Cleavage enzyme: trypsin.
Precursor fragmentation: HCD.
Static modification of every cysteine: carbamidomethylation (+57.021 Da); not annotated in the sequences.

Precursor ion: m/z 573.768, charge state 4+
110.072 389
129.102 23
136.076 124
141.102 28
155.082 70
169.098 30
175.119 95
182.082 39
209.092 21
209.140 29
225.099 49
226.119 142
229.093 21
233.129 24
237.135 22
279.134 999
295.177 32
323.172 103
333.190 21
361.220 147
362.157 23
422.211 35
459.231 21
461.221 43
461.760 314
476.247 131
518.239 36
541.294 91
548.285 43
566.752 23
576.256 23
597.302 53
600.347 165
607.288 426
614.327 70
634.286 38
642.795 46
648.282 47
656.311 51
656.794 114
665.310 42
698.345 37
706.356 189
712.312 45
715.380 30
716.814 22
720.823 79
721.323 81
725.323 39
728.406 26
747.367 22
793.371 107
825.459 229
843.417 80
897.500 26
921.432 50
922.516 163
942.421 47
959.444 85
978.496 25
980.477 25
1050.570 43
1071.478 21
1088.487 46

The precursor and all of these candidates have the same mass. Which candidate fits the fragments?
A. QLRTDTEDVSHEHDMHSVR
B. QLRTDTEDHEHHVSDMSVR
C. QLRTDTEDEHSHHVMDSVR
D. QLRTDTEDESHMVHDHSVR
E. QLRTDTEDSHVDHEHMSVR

It is C, QLRTDTEDEHSHHVMDSVR. Counting the matched b and y ions gives 5 for A, 6 for B, 14 for C, 8 for D and 5 for E.

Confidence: 0.99
Matched peaks:
  110.072 Imm-H
  175.119 y1
  361.220 y3
  362.157 int(HSH)
  422.211 y7(2+)
  476.247 y4
  597.302 b5-NH3
  607.288 y5
  614.327 b5
  648.282 b11-NH3(2+)
  656.794 b11(2+)
  698.345 b6-NH3
  706.356 y6
  715.380 b6
  716.814 b12-NH3(2+)
  725.323 b12(2+)
  843.417 y7
  942.421 b8-NH3
  959.444 b8
  980.477 y8
  1088.487 b9
Probable co-eluting peptide: PGAPPQPAVSAR [z=2] - b2 155.082, b3 226.119, b4 323.172, y3 333.190, b6 548.285, y6 600.347, y7 728.406, y8 825.459, y9 922.516, y11 1050.570